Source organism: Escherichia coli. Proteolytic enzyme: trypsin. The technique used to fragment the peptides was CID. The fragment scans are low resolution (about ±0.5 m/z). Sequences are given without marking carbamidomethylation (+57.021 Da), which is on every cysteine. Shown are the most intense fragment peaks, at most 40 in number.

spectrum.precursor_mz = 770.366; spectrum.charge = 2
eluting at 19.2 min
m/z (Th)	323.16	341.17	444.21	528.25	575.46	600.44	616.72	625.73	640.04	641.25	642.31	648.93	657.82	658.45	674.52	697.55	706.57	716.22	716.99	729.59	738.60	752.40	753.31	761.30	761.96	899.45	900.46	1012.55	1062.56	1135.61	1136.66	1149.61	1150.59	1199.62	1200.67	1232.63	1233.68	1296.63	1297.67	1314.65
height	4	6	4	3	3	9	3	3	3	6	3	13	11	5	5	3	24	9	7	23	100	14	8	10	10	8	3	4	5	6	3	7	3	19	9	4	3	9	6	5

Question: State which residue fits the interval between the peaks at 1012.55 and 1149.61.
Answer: A difference of 137.06 is observed; it matches histidine (H), residue mass 137.06.

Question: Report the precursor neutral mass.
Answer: A neutral mass of 1538.717 Da follows from (m/z − 1.00728) × 2.

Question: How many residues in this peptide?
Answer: Residues: 12.

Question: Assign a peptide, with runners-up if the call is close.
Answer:
1. KPDHYEEIHM(ox)PK: very high, 99%

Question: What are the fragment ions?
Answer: 323.16: b(3)-H2O; 341.17: b(3); 528.25: y(4); 600.44: y(9) 2+; 648.93: b(10) 2+ or y(10)-H2O 2+; 657.82: y(10) 2+; 706.57: y(11) 2+; 752.40: b(6)-H2O or y(6)-H2O; 761.30: parent-H2O 2+; 899.45: y(7) or b(7); 1012.55: b(8); 1062.56: y(8); 1149.61: b(9); 1150.59: b(9) isotope; 1199.62: y(9); 1200.67: y(9) isotope; 1296.63: b(10); 1314.65: y(10)

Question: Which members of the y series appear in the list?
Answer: y4, y8, y9, y10 and y11.

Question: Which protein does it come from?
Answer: Cytochrome bo(3) ubiquinol oxidase subunit 1 (cyoB, P0ABJ0), residues 576 to 587.

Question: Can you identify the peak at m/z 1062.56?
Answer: Peak at m/z 1062.56, assigned y(8): the last 8 residues (YEEIHMPK), charge 1+.

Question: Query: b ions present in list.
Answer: b3, b8, b9 and b10.